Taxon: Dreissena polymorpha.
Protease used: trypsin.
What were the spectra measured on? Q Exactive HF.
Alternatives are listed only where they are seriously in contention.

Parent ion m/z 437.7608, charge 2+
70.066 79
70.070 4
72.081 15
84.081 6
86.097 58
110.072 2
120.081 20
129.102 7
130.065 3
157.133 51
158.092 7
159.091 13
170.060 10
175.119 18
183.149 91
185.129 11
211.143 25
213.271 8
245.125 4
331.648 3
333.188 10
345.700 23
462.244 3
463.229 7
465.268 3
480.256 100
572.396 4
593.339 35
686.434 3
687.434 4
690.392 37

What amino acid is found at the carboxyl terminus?
R = arginine.

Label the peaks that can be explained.
175.12 -> y1+ +R, 333.19 -> y3+ +AS, 480.26 -> y4+ +F, 593.34 -> y5+ +I, 690.39 -> y6+ +P, 345.70 -> y6++, 185.13 -> b2+ +AL, 158.09 -> y1-NH3+, 245.13 -> y2-NH3+, 462.24 -> y4-H2O+, 463.23 -> y4-NH3+, 157.13 -> a2+, 183.15 -> int. LP-CO, 211.14 -> int. LP, 70.07 -> immonium P, 86.10 -> immonium L/I, 120.08 -> immonium F

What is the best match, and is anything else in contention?
  ALPIFASR (prob. 99%)

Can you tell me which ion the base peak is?
That peak, m/z 480.256, is y4+: the last 4 residues (FASR), charge 1+.

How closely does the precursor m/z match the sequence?
The computed m/z is 437.7609; the error is therefore -0.2 ppm.